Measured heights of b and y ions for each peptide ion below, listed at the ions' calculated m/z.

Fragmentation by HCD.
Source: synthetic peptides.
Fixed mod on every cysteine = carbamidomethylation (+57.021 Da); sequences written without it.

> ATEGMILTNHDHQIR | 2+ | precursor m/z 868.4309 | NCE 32
173.092	143 = b2
175.119	285 = y1
288.203	171 = y2
359.156	228 = b4
416.262	200 = y3
460.228	29 = y7²⁺
490.197	285 = b5
510.752	114 = y8²⁺
553.320	970 = y4
567.294	257 = y9²⁺
603.281	200 = b6
623.836	257 = y10²⁺
668.347	257 = y5
689.356	114 = y11²⁺
716.365	57 = b7
717.867	342 = y12²⁺
781.375	29 = b14²⁺
782.388	143 = y13²⁺
805.406	342 = y6
832.912	114 = y14²⁺
919.449	457 = y7
1020.497	999 = y8
1068.514	29 = b10
1133.581	999 = y9
1183.541	143 = b11
1246.665	428 = y10
1320.600	29 = b12
1377.706	57 = y11
1434.727	114 = y12
1448.659	57 = b13
1561.743	57 = b14
1563.770	57 = y13

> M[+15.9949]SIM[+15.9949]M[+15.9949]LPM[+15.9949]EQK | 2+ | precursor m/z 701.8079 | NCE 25
147.113	80 = y1
235.075	170 = b2
275.171	90 = y2
348.159	320 = b3
404.214	70 = y3
495.194	100 = b4
528.232	150 = y8²⁺
551.249	40 = y4
584.774	240 = y9²⁺
628.290	40 = y10²⁺
642.230	80 = b5
648.302	999 = y5
755.314	250 = b6
761.386	190 = y6
908.422	250 = y7
999.402	30 = b8
1055.457	490 = y8
1128.444	50 = b9
1168.541	110 = y9
1255.573	50 = y10
1256.503	40 = b10

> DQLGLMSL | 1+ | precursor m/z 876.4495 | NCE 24
244.093	130 = b2
350.174	90 = y3
357.177	120 = b3
414.198	420 = b4
463.258	60 = y4
520.280	180 = y5
527.282	999 = b5
633.364	380 = y6
658.323	919 = b6
745.355	539 = b7
761.423	20 = y7

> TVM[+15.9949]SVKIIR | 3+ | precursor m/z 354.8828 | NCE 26
175.119	60 = y1
201.123	70 = b2
265.195	30 = y4²⁺
288.203	80 = y2
314.729	20 = y5²⁺
358.245	80 = y6²⁺
401.287	160 = y3
431.763	999 = y7²⁺
481.297	539 = y8²⁺
529.382	170 = y4
628.450	70 = y5
715.482	170 = y6

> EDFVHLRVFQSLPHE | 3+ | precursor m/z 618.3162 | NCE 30
148.060	291 = y1
245.077	599 = b2
285.119	254 = y2
382.172	908 = y3
392.145	363 = b3
449.233	145 = b7²⁺
495.256	36 = y4
498.767	73 = b8²⁺
556.796	145 = y9²⁺
572.301	36 = b9²⁺
582.288	127 = y5
613.338	509 = y10²⁺
628.273	91 = b5
636.330	127 = b10²⁺
679.846	309 = b11²⁺
681.867	999 = y11²⁺
710.347	73 = y6
731.402	472 = y12²⁺
736.388	145 = b12²⁺
784.915	54 = b13²⁺
804.936	327 = y13²⁺
857.415	54 = y7